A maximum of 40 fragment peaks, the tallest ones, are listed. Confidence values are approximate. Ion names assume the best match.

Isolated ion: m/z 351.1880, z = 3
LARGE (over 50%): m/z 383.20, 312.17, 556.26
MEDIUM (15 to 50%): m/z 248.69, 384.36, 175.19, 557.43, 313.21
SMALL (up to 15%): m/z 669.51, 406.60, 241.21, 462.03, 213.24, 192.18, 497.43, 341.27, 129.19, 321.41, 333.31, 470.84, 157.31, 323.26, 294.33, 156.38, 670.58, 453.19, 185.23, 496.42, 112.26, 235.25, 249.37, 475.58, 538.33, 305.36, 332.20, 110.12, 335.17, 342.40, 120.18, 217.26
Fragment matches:
  383.20 b_3
  312.17 b_2
  384.36 b_3 M+1
  175.19 b_1
  669.51 y_5
  192.18 b_3^2
  129.19 y_1-18
  670.58 y_5 M+1
  110.12 imm H
Assignment: [+43.0058]-MHAEKKHK - 55%

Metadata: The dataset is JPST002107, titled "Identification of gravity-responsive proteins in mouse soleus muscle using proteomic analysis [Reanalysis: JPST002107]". The analysed material came from Mus musculus. Soleus muscle proteins, apparently split into soluble and insoluble fractions, tryptic digestion, LC-MS/MS data-dependent acquisition on LTQ Orbitrap Elite; Mascot search against UniProt, 1% FDR; label-free quantification in Progenesis. Sample conditions: strain: C57BL/6J; material: soleus muscle; treatment: spaceflight. The digest was prepared with trypsin. The data come from LTQ Orbitrap Elite. Fragments were measured at unit resolution, so match them within 0.5 m/z.